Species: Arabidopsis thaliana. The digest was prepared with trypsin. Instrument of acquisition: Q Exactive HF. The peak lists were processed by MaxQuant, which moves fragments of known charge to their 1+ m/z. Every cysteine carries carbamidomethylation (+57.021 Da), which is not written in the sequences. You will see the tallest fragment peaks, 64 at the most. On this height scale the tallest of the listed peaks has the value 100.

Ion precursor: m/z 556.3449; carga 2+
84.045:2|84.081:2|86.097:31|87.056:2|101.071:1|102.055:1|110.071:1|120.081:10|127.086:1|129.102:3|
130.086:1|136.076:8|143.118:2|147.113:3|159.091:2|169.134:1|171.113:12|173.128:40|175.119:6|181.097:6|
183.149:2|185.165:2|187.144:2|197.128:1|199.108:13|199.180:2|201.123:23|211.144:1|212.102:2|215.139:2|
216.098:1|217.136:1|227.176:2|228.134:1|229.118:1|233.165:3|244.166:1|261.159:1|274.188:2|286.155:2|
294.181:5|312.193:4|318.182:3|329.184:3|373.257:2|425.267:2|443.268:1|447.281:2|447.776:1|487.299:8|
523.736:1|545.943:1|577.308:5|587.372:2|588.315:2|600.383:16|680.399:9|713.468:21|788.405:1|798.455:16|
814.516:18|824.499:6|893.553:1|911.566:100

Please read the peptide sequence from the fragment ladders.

Since the precursor at m/z 556.3449 has charge 2+, its neutral mass is 1110.675 Da.

y ions in order from the C-terminus, measured from water plus a proton (19.018):
y1 175.119: +156.101 = R
y2 274.188: +99.069 = V
y3 373.257: +99.069 = V
y4 487.299: +114.042 = N
y5 600.383: +113.084 = L/I
y6 713.468: +113.085 = L/I
y7 814.516: +101.048 = T
y8 911.566: +97.050 = P
Whole peptide (MH+) minus the last y ion: 200.12 = a gap that fits L/I + S, or T + V (order open)

These steps get as far as <200.12>PTLLNVVR, leaving the gaps open. I and L are not distinguished.

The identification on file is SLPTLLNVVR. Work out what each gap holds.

Gap 200.12 -> SL (200.116)
Total: 1110.676 Da calculated, 1110.675 Da from the precursor.

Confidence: 99%
Explained peaks:
| m/z | ion |
|---|---|
| 911.57 | y8 |
| 173.13 | a2 |
| 86.10 | imm(L/I) |
| 201.12 | b2 |
| 713.47 | y6 |
| 814.52 | y7 |
| 600.38 | y5 |
| 199.11 | PT internal |
| 171.11 | PT-CO internal |
| 487.30 | y4 |
| 181.10 | PT-H2O internal |
| 175.12 | y1 |
| 294.18 | LPT-H2O internal |
| 312.19 | LPT internal |
| 87.06 | imm(N) |
| 447.28 | y8-H2O²⁺ |
| 215.14 | TL internal |
| 227.18 | LL internal |
| 187.14 | TL-CO internal |
| 274.19 | y2 |
| 199.18 | LL-CO internal |
| 183.15 | LP-CO internal |
| 373.26 | y3 |
| 211.14 | LP internal |
| 893.55 | y8-H2O |
| 197.13 | TL-H2O internal |
| 447.78 | y8-NH3²⁺ |
| 228.13 | LN internal |